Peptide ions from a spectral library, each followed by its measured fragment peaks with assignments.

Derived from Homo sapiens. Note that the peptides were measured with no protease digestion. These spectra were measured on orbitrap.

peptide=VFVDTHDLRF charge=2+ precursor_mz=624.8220
87.100 1
91.055 2
101.071 2
107.050 2
110.071 8 immonium H
117.102 1
119.049 1
120.081 66 immonium F
121.065 2
129.102 9
132.101 1
135.067 2
136.075 43
147.043 5
165.055 5
166.086 4 y1
182.081 9
199.180 2
207.113 5
215.103 1 internal-VD
217.082 3 internal-DT
219.149 67 a2
219.233 4
222.084 1
228.134 2
235.145 2
239.094 5
247.144 46 b2
253.164 2
270.193 1 internal-LR
288.204 2
295.104 1
316.152 2 internal-VDT
322.186 2 y2
344.182 6 y5(2+)
362.169 2 internal-FVD
366.123 3
384.134 2
394.705 13 y6(2+)
435.271 50 y3
443.212 3 y7-18(2+)
469.167 2 internal-DTHD
492.747 3 y8-18(2+)
507.118 2
549.168 2
550.298 14 y4
568.234 2
614.292 3
641.338 2
687.361 15 y5
715.297 2
756.358 3
788.403 42 y6
814.378 2 b7
855.430 3
885.403 5
903.428 88 y7
967.463 2
985.469 3 y8-17
1002.499 100 y8
1020.452 5
1023.510 3
1068.561 2
1149.569 49 y9
How sure: 0.99

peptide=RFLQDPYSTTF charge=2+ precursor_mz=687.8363
110.072 2
115.087 2
120.081 18 immonium F
129.102 3
136.076 27 immonium Y
153.065 2
157.096 2
165.055 6
166.086 19 y1
171.076 4
175.108 5 internal-TT-28
182.081 11
185.092 9 internal-TT-18
203.102 8 internal-TT
218.566 1
221.128 3
226.118 4
233.128 5 internal-PY-28
249.123 7 y2-18
254.114 3
261.123 3 internal-PY
267.134 21 y2
272.125 4
295.165 2
306.144 2
330.145 4 internal-PYS-18
330.675 1 b5(2+)
332.159 7
348.155 4 internal-PYS
376.147 1 internal-DPY
413.180 4
417.259 4 b3
419.190 3
441.170 5
446.737 2
517.324 2 a4
526.260 3
545.319 11 b4
554.255 13
563.331 1
588.362 3
642.332 2 b5-18
643.322 7 b5-17
651.313 2
660.346 100 b5
757.397 41 b6
764.395 11
877.478 5
892.468 20 a7
920.461 36 b7
977.480 2
979.494 5 a8
989.475 16 b8-18
1007.489 19 b8
1064.516 7
1080.556 7
1081.545 3
1090.533 21 b9-18
1108.542 7 b9
1109.531 4
1181.587 1 a10
1191.577 9 b10-18
1209.574 2 b10
1338.643 5
How sure: 0.99

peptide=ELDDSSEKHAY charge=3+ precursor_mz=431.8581
102.054 9 a1
107.050 2
110.071 15 immonium H
120.080 2
129.066 12
129.102 21
136.076 46 immonium Y
141.065 9
147.043 2
147.076 3 internal-SS-28
165.054 7
175.071 3 internal-SS
182.081 26 y1
185.055 15 internal-DS-18
185.092 2
197.128 100
203.067 15 internal-DS
209.103 5 internal-HA
215.139 15 a2
219.539 2
225.123 13 b2-18
231.061 16 internal-DD
231.124 9
240.134 4 internal-EK-18
253.117 14 y2
258.143 2 internal-EK
285.138 2
300.083 2 internal-DDS-18
318.094 4 internal-DDS
319.110 3
319.678 2
340.151 2 b3-18
362.026 3
367.676 8 y6(2+)
369.190 3
377.160 2
386.167 2
387.115 2
390.176 17 y3
391.151 2
400.163 9
435.683 5
444.691 5
450.693 3
459.699 6 y8-18(2+)
464.225 3
471.248 3
518.276 4 y4
551.256 10
553.272 4
569.266 2
629.306 2 y5-18
640.304 6
647.317 8 y5
666.285 4
734.348 11 y6
781.307 16
821.371 37 y7
936.404 25 y8
1033.422 10 y9-18
1051.429 50 y9
1104.552 12
1280.583 3
1293.561 34 p
How sure: 0.99

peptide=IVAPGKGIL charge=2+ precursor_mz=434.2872
69.070 3
72.081 20 immonium V
84.045 3
84.081 4 immonium K-17
84.245 1
86.097 100 immonium L/I
101.072 2
107.050 4
119.050 1
120.081 5
129.102 9
130.065 1
132.102 6 y1
136.076 21
139.124 8
141.102 5 internal-AP-28
143.118 2 internal-VA-28
155.081 1 internal-PG
165.055 1
169.097 4 internal-AP
171.113 3 internal-VA
185.165 91 a2
186.124 6 internal-GK
213.160 57 b2
218.779 1
223.108 4
226.119 1 internal-APG
269.690 1
283.176 20 internal-PGK
284.198 6 b3
328.208 2 y7(2+)
340.198 6 internal-PGKG
343.798 2
354.213 10 internal-APGK
356.229 2 internal-GKGI
390.179 2
393.225 1
411.235 5
425.288 7
430.302 5 y4
453.281 16 internal-PGKGI
487.324 6 y5
496.325 9
524.316 25
566.365 3 b6
584.375 78 y6
623.389 3 b7
637.404 4
655.413 52 y7
754.480 1 y8
How sure: 0.99

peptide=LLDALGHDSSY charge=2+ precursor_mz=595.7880
84.043 9
84.081 11
86.097 100 immonium L/I
87.055 3
88.039 4 immonium D
101.071 6
102.055 5
110.071 15 immonium H
120.081 21
129.102 14
132.102 4
136.076 56 immonium Y
147.044 3
165.055 12
166.086 4
171.076 3
173.128 3
182.081 24 y1
185.165 3
195.087 5 internal-GH
199.180 52 a2
201.123 4
227.175 12 b2
237.123 7
253.092 4 internal-HD
269.113 4 y2
293.112 4
300.154 4 internal-LDA
309.591 3
310.114 5 internal-GHD
323.588 5
342.201 10 b3
355.069 3
397.144 3 internal-GHDS
404.146 3
415.666 7
466.241 3
484.177 3
490.229 3
493.635 3
494.236 9
513.718 3
516.760 4
539.767 13
608.233 7 y5
609.258 9
618.178 2
646.168 4
665.249 11 y6
666.240 3
696.296 5
713.125 5
765.317 3
778.333 5 y7
783.325 4
824.311 11
849.378 7 y8
896.400 5
932.369 9
964.399 25 y9
972.366 3
1015.396 11
1060.484 3
1173.586 8
How sure: 0.99